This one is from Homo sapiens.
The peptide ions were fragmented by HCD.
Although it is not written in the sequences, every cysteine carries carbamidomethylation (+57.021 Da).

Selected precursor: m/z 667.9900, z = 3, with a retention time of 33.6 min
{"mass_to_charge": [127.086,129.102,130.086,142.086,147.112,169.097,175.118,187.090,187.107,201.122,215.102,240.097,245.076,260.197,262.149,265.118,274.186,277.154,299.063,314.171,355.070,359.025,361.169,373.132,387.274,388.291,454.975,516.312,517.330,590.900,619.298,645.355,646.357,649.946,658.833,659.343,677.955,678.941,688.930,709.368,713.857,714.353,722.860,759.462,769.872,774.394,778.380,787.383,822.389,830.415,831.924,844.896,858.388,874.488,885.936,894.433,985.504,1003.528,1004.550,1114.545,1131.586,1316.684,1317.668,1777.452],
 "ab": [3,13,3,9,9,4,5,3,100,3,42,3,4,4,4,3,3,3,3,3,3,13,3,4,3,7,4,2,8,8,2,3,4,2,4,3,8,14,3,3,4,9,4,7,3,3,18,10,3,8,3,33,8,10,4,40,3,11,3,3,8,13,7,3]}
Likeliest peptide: DVVDEQGQQEDLEEKLK
How sure: 0.99
Formula: C83H136N22O35
Monoisotopic mass: 2000.9538 Da
Intensity explained: 69%
Order taken from the database: D1-V2, G7-Q8, L12-E13
Assigned peaks:
- 129.102: y1-H2O
- 130.086: y1-NH3
- 147.112: y1
- 187.107: a2
- 215.102: b2
- 245.076: internal-DE
- 260.197: y2
- 314.171: b3
- 373.132: internal-DEQ
- 388.291: y3
- 517.330: y4
- 658.833: y11(2+)
- 713.857: y12-H2O(2+)
- 714.353: y12-NH3(2+)
- 722.860: y12(2+)
- 759.462: y6
- 778.380: y13-H2O(2+)
- 787.383: y13(2+)
- 844.896: y14(2+)
- 874.488: y7
- 885.936: y15-NH3(2+)
- 894.433: y15(2+)
- 985.504: y8-H2O
- 1003.528: y8
- 1114.545: y9-NH3
- 1131.586: y9
- 1316.684: y11